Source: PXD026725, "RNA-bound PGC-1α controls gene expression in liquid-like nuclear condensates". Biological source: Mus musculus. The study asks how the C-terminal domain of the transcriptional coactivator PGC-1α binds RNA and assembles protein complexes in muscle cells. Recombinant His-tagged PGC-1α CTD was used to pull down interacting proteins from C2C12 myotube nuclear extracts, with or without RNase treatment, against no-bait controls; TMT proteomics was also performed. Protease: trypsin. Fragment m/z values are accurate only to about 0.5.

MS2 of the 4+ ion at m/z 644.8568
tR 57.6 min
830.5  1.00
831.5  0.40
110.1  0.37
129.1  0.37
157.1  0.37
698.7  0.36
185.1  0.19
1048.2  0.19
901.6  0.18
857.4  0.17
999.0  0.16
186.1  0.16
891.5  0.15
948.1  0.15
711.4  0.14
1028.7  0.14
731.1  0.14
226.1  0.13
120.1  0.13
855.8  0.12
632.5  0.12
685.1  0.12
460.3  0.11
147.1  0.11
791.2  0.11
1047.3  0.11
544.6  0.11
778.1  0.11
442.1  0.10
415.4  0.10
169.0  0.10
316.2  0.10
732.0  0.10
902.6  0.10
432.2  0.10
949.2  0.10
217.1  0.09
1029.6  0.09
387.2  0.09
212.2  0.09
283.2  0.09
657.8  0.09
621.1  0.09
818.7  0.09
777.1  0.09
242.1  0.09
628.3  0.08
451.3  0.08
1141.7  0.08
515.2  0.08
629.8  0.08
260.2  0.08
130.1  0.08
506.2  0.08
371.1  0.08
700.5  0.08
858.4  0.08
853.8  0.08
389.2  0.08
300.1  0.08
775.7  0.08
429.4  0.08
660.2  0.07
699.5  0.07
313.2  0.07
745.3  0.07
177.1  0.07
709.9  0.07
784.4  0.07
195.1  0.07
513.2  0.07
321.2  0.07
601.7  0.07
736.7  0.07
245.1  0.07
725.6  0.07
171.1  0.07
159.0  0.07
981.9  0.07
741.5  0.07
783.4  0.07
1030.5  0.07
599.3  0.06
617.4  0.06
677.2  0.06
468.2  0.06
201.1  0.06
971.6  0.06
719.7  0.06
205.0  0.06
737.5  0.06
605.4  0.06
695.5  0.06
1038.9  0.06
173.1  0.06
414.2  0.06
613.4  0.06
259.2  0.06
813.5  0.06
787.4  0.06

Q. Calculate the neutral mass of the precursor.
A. 2575.398 Da, from (m/z − 1.00728) × 4.

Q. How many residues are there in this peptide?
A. Length: 24 residues.

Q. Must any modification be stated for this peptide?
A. No reportable modification.

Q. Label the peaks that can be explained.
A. {"129.1": "y1-18", "147.1": "y1", "157.1": "a2", "185.1": "b2", "242.1": "b3", "260.2": "y2", "389.2": "y3", "621.1": "y11^2", "632.5": "y5 or y17^3", "685.1": "y12^2", "698.7": "y19^3", "741.5": "y13^2", "791.2": "y14^2", "855.8": "y15^2", "857.4": "y7", "858.4": "y7 isotope", "948.1": "y17^2", "971.6": "y8", "1028.7": "y9", "1029.6": "y9 isotope", "1047.3": "y19^2", "1141.7": "y10"}

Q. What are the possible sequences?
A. ALGQNPTNAEVLKVLGNPKNEELK (almost certain)

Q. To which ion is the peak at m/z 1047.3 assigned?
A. Peak at m/z 1047.3, assigned y19^2: the last 19 residues (PTNAEVLKVLGNPKNEELK), charge 2+.